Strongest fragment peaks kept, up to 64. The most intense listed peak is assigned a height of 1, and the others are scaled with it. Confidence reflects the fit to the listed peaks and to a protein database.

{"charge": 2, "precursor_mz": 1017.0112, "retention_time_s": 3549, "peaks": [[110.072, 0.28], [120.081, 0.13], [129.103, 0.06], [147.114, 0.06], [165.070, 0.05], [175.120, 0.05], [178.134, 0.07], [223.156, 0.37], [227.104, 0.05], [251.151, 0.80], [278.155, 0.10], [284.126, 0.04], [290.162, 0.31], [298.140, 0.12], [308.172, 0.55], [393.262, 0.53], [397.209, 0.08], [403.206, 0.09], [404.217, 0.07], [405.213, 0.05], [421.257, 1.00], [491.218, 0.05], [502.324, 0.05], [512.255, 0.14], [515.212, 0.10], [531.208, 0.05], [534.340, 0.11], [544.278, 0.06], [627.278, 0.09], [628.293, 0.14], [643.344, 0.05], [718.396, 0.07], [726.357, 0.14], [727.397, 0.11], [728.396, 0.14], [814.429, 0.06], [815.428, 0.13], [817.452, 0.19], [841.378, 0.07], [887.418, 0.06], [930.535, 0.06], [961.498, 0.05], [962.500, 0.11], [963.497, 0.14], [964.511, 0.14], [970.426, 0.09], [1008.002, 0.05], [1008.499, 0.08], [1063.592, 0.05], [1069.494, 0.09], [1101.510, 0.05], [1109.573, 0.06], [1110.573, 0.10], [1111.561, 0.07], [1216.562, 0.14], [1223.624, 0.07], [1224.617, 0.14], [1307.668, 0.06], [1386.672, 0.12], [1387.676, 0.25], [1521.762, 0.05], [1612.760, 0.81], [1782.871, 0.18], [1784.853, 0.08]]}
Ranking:
  HLGIPEAVFVEDVDSFMK (almost certain, 99%)
Molecular formula: C93H141N21O28S | Monoisotopic mass: 2031.9976 Da | Mass error: +5.1 ppm | Explained intensity: 72% | Bond coverage: 14 of 17 | Protein match: Prefoldin subunit 3 (VBP1, P61758) | Species: Homo sapiens | Precursor neutral mass: 2032.008 Da | Order taken from the database: H1-L2, P5-E6, S15-F16
Fragment assignments: 421.26: b4, 1612.76: y14, 251.15: b2, 308.17: b3, 393.26: a4, 223.16: a2, 290.16: b3-H2O, 110.07: imm H, 817.45: b8, 1782.87: y16, 1216.56: y10, 512.26: y4, 726.36: y6, 120.08: imm F, 298.14: internal PEA, 1386.67: y12, 278.16: y2, 970.43: y8, 1069.49: y9, 627.28: y5, 1008.50: prec-NH3 2+, 397.21: internal GIPE, 841.38: y7, 718.40: b7, 147.11: y1, 129.10: y1-H2O, 1307.67: b12, 544.28: internal PEAVF, 643.34: internal PEAVFV, 1521.76: b14, 491.22: internal FVED, 1008.00: prec-H2O 2+, 227.10: internal PE, 1063.59: b10

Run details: The biological material was derived from Homo sapiens. The technique used to fragment the peptides was HCD.